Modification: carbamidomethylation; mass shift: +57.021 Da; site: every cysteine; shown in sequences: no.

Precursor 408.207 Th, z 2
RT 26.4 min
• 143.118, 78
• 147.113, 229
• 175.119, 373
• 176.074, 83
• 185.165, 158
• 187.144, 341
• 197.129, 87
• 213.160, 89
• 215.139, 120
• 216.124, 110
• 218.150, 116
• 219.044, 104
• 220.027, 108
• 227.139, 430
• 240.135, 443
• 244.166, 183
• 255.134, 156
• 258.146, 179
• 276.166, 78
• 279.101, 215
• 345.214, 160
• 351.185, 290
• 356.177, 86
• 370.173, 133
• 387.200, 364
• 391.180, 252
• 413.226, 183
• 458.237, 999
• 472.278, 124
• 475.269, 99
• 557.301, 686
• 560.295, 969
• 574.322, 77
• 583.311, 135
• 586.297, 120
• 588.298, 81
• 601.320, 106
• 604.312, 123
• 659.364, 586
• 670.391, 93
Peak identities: 147.11 y1; 218.15 y2; 351.19 y6²⁺; 387.20 y3-NH3; 458.24 y4-NH3; 475.27 y4; 586.30 y5-H2O; 604.31 y5
Possible peptides:
1. NPEAWAK (0.99)
Mods: none | Observed mass: 814.399 Da | Residues whose order the peaks leave open: A4-W5

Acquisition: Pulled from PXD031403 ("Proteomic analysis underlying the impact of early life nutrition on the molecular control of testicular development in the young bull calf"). The sample comes from Bos taurus. Sample conditions: material: testes parenchyma. Proteolysis: trypsin. Tandem mass spectra were obtained on Q Exactive by means of HCD fragmentation.